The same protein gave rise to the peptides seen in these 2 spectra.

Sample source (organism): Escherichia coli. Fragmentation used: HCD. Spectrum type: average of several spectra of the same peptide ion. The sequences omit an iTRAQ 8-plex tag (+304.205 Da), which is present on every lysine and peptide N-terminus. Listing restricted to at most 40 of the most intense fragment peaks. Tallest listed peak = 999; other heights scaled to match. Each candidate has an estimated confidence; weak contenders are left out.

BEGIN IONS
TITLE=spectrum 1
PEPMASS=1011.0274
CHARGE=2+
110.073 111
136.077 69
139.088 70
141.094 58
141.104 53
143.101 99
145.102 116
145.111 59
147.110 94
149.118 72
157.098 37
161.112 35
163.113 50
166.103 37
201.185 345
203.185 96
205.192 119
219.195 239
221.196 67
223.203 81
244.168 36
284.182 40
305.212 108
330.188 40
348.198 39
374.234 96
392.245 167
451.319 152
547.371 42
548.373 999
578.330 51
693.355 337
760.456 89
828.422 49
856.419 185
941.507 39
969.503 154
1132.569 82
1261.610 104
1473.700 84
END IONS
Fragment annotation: 451.319 [y1], 548.373 [y2], 760.456 [y4], 392.245 [b1], 578.330 [b2], 693.355 [b3], 856.419 [b4], 969.503 [b5], 1132.569 [b6], 1261.610 [b7], 1473.700 [b9], 828.422 [a4], 941.507 [a5], 136.077 [imm. Y], 305.212 [whole tag]
Call: SWDYLYEPDPK
Posterior probability: 99%

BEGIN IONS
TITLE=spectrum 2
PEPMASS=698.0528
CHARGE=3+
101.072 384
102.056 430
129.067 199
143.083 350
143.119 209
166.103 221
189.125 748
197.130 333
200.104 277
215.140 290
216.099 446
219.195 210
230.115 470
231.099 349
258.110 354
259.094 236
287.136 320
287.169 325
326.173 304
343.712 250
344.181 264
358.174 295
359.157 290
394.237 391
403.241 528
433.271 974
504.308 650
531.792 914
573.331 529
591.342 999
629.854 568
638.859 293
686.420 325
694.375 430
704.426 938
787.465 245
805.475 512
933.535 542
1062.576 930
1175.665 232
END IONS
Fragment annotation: 189.125 [y2], 433.271 [b1], 504.308 [b2], 591.342 [b3], 704.426 [b4], 805.475 [b5], 933.535 [b6], 1062.576 [b7], 1175.665 [b8], 573.331 [b3-18], 686.420 [b4-18], 787.465 [b5-18], 129.067 [internal GA], 143.083 [internal AA], 197.130 [internal IT-18], 200.104 [internal GAA], 215.140 [internal IT], 216.099 [internal SGA], 230.115 [internal TQ], 231.099 [internal TE], 258.110 [internal QE], 287.136 [internal SGAA], 326.173 [internal ELT-18], 344.181 [internal ELT], 359.157 [internal TQE], 101.072 [imm. Q], 102.056 [imm. E]
Call: QASITQELTEIVSGAAAV
Posterior probability: 99%

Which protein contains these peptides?
ATP synthase gamma chain (atpG, P0ABA6).

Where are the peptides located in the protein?
SWDYLYEPDPK (203-213), QASITQELTEIVSGAAAV (270-287).

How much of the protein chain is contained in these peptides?
29 of 287 residues; coverage 10%.